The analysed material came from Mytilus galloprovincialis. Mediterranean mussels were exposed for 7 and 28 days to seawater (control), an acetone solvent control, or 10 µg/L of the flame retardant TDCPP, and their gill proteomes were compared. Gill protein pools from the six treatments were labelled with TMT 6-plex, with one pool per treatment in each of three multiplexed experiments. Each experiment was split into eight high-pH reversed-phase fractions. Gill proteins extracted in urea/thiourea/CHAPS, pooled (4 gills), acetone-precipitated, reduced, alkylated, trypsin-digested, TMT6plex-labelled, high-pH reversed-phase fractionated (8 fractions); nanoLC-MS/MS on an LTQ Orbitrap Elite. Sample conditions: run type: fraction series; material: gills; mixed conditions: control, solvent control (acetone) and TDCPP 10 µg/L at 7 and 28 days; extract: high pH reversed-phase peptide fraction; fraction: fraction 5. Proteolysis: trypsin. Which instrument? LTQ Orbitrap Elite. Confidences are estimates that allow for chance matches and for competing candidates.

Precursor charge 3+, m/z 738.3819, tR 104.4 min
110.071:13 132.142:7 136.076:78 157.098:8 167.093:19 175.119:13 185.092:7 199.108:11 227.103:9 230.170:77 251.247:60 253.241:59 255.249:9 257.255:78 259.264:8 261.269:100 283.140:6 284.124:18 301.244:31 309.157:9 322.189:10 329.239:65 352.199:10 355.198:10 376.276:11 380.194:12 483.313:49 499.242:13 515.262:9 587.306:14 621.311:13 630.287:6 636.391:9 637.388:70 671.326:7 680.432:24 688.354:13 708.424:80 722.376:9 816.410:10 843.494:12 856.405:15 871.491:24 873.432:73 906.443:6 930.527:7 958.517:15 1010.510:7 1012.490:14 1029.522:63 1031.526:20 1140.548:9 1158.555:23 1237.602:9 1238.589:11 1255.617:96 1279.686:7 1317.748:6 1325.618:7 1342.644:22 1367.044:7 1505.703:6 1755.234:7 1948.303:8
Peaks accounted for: {"110.071": "imm H", "136.076": "imm Y", "157.098": "int(GV)", "175.119": "y1", "185.092": "int(SP)", "199.108": "int(PE-CO)", "227.103": "int(PE)", "230.170": "whole tag", "283.140": "int(GPGA)", "284.124": "int(PEG)", "301.244": "a1", "309.157": "int(PGPG)", "322.189": "y2", "329.239": "b1", "380.194": "int(PGPGA)", "483.313": "b3", "499.242": "y3-NH3", "515.262": "y9 2+", "587.306": "y4", "637.388": "b5", "671.326": "y5-NH3", "680.432": "a6", "688.354": "y5", "708.424": "b6", "816.410": "y6", "843.494": "a7", "856.405": "y7-NH3", "871.491": "b7", "873.432": "y7", "930.527": "a8", "958.517": "b8", "1012.490": "y9-NH3", "1029.522": "y9", "1140.548": "y10-H2O", "1158.555": "y10", "1237.602": "y11-H2O", "1238.589": "y11-NH3", "1255.617": "y11", "1325.618": "y12-NH3", "1342.644": "y12", "1505.703": "y13"}
Match: (+229.16)-VPGPGAYSPEGVGQTAH(+57.02)FR
Probability correct: 75%
Other possibilities: something else 25%
Observed mass: 2212.124 Da